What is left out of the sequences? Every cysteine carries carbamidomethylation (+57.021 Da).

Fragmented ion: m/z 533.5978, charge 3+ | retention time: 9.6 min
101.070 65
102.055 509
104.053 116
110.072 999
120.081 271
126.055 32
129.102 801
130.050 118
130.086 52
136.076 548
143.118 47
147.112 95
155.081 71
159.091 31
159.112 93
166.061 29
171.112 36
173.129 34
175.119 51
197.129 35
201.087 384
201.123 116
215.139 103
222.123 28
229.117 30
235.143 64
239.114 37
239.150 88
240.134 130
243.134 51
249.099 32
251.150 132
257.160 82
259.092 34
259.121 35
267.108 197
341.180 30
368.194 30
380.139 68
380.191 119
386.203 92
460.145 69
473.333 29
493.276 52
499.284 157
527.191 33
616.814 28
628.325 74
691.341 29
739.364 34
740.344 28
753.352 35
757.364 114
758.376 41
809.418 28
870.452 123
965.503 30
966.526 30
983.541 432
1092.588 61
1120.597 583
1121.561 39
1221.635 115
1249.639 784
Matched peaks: 257.160: b2 +KQ; 386.203: b3 +E; 499.284: b4 +L; 628.325: b5 +E; 757.364: b6 +E; 870.452: b7 +I; 983.541: b8 +L; 1120.597: b9 +H; 1249.639: b10 +E; 201.087: y2-18; 239.150: b2-18; 240.134: b2-17; 120.081: b2-18^2+; 368.194: b3-18; 739.364: b6-18; 740.344: b6-17; 616.814: b10-17^2+; 215.139: int EL-28; 239.114: int HE-28; 243.134: int EL; 249.099: int HE-18; 251.150: int LH; 259.092: int EE; 267.108: int HE; 380.191: int LHE; 493.276: int EILH; 527.191: int HEME; 101.070: Q immonium; 102.055: E immonium; 104.053: M immonium; 110.072: H immonium
Peptide call: KQELEEILHEMEA (near certain)
Elemental formula: C68H111N17O25S; Mass error: +3.6 ppm; Share of listed intensity explained: 67%; Protein match: Myosin-11 (Myh11, O08638); Precursor neutral mass: 1597.772 Da

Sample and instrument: Source organism: Mus musculus. Experimental condition: extract: 80% acetonitrile supernatant, HLB solid phase extraction, reduced and alkylated peptides. There was no protease digestion in this experiment. Recorded on Q Exactive.